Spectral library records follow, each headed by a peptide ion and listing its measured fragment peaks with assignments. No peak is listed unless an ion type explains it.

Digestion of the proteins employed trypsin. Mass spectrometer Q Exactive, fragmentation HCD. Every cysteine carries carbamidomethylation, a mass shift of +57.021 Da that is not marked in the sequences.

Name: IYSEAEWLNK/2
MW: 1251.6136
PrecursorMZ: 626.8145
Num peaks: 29
102.055 3 immonium E
129.102 16 y1-H2O
130.086 4 y1-NH3
136.076 100 immonium Y
147.113 9 y1
159.091 8 immonium W
189.087 3 SE-CO internal
199.071 2 SE-H2O internal
201.087 4 EA internal
217.082 5 SE internal
223.107 3 YS-CO internal
244.129 4 y2-NH3
249.159 65 a2
251.102 3 YS internal
261.155 16 y2
270.108 2 SEA-H2O internal
277.154 13 b2
288.119 5 SEA internal
316.129 2 EW internal
364.186 2 b3
374.239 10 y3
387.165 4 AEW internal
417.161 6 SEAE internal
560.318 9 y4
689.363 3 y5
760.397 7 y6
889.440 3 y7
976.473 34 y8
1139.536 7 y9
Assignment confidence: secure

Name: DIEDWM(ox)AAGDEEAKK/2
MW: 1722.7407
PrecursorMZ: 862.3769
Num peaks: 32
129.102 29 y1-H2O
130.086 7 y1-NH3
147.113 16 y1
159.092 21 immonium W
200.139 9 AK internal
201.123 100 a2
229.118 44 b2
245.076 9 ED internal
275.208 13 y2
302.113 5 DW internal
346.245 14 y3
358.160 11 b3
449.148 6 DWM(ox) internal
473.188 20 b4
475.287 6 y4
604.331 13 y5
626.287 6 y11++
631.270 6 a5
659.267 7 b5
776.377 28 y7
830.375 5 precursor-CH4SO++
830.878 7 precursor-CH4SO++ M+1
847.414 26 y8
918.452 42 y9
1001.489 19 y10-CH4SO
1065.487 18 y10
1187.569 7 y11-CH4SO
1251.566 6 y11
1302.594 5 y12-CH4SO
1303.599 5 y12-CH4SO M+1
1366.592 5 y12
1367.597 7 y12 M+1
Assignment confidence: secure

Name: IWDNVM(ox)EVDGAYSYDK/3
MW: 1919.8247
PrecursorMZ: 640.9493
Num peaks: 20
136.076 100 immonium Y
147.113 12 y1
159.091 11 immonium W
244.092 13 DGA internal
262.139 24 y2
272.175 16 a2
300.171 14 b2
329.144 10 y5-H2O++
376.153 7 VM(ox)E internal
416.155 9 WDN internal
425.202 21 y3
476.179 8 DNVM(ox) internal
512.235 32 y4
515.225 9 WDNV internal
529.240 12 b4
600.312 7 a5
628.309 24 b5
675.297 24 y5
803.356 26 y7
918.383 50 y8
Assignment confidence: secure

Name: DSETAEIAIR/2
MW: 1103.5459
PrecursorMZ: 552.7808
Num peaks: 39
84.045 30 immonium E-H2O
86.097 63 immonium L/I
88.040 18 a1
102.055 100 immonium E
145.097 12 TA-CO internal
155.081 6 TA-H2O internal
157.133 6 IA-CO internal
173.092 22 TA internal
175.071 72 a2
175.119 57 y1
185.056 41 b2-H2O
185.128 7 IA internal
199.071 25 SE-H2O internal
201.087 17 AE internal
203.066 47 b2
213.087 15 ET-H2O internal
215.139 9 EI-CO internal
217.081 10 SE internal
231.097 11 ET internal
243.134 6 EI internal
271.176 8 y2-NH3
288.203 14 y2
302.134 8 ETA internal
314.098 48 b3-H2O
314.171 7 AEI internal
332.108 11 b3
342.214 8 y3-NH3
359.239 46 y3
415.145 15 b4-H2O
433.156 6 b4
472.324 58 y4
486.182 5 b5-H2O
486.258 8 y9-H2O++
583.353 6 y5-H2O
601.366 66 y5
672.403 79 y6
773.450 96 y7
884.483 11 y8-H2O
902.493 23 y8
Assignment confidence: secure

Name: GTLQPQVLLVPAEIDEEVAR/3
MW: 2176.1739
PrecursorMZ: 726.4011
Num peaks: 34
159.076 4 b2
169.097 24 PA internal
175.119 11 y1
197.128 4 VP internal
226.118 26 QP internal
227.175 5 LL internal
242.149 10 LQ internal
246.156 5 y2
254.149 16 b3-H2O
298.139 29 PAE internal
325.186 26 PQV internal
345.224 10 y3
382.208 4 b4-H2O
400.218 6 b4
411.223 5 PAEI internal
438.270 20 PQVL internal
474.267 11 y4
526.250 5 PAEID internal
551.354 16 PQVLL internal
564.780 29 y10++
603.309 28 y5
650.422 7 PQVLLV internal
718.335 34 y6
724.398 13 b7
819.470 5 b8-H2O
831.419 27 y7
837.481 12 b8
932.554 5 b9-H2O
950.565 8 b9
960.462 30 y8
1031.500 28 y9
1128.552 100 y10
1227.621 6 y11
1340.701 4 y12
Assignment confidence: secure

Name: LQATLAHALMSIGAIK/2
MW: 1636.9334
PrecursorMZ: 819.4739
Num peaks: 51
129.102 53 y1-H2O
130.086 31 y1-NH3
147.113 59 y1
171.113 8 IG internal
173.092 11 AT internal
173.128 10 SI-CO internal
187.144 10 TL-CO internal
197.128 12 TL-H2O internal
200.103 10 QA internal
201.123 15 SI internal
209.103 18 AH internal
215.139 19 TL internal
225.123 26 b2-NH3
242.150 100 b2
260.197 37 y2
268.165 21 ATL-H2O internal
286.175 9 ATL internal
313.186 33 b3
322.187 11 LAH internal
331.234 12 y3
357.213 9 ATLA internal
388.255 35 y4
393.223 10 LAHA internal
396.224 27 b4-H2O
414.234 17 b4
501.339 14 y5
520.799 12 y10++
588.371 22 y6
698.903 9 y14++
699.404 13 y14++ M+1
719.411 19 y7
735.414 13 b7
806.452 19 b8
832.495 22 y8
903.531 33 y9
919.536 16 b9
1040.591 44 y10
1050.577 8 b10
1051.586 10 b10 M+1
1111.628 32 y11
1119.598 9 b11-H2O
1137.606 12 b11
1138.611 14 b11 M+1
1224.714 11 y12
1225.718 12 y12 M+1
1307.711 9 b13
1325.759 10 y13
1378.757 13 b14
1379.755 19 b14 M+1
1396.800 17 y14
1397.801 19 y14 M+1
Assignment confidence: secure